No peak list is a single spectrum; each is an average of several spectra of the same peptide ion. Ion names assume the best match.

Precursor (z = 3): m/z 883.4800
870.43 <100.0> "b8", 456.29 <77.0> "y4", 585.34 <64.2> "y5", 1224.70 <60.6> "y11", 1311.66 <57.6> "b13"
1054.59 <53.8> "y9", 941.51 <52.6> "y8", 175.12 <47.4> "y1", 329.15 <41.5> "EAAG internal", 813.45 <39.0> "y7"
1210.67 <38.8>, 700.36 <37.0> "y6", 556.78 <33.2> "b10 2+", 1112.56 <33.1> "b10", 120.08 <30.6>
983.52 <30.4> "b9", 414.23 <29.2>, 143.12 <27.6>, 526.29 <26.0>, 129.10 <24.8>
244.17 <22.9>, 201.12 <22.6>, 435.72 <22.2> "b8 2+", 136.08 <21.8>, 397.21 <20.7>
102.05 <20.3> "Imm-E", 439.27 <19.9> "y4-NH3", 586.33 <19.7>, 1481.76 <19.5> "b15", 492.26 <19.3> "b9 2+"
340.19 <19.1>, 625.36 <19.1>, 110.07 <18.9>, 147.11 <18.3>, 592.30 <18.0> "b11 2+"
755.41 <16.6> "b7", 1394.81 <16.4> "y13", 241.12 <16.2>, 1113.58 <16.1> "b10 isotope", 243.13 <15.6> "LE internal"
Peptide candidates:
  ALRDEVADLEAAGIGIIQIDEPALR, very high
Chemical formula: C115H194N32O39 | Backbone bonds with an ion: 16 of 24 | Protein match: 5-methyltetrahydropteroyltriglutamate--homocysteine methyltransferase (metE, P25665) | Species: Escherichia coli

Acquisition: The origin of the sample is Escherichia coli. Precursors were fragmented using HCD.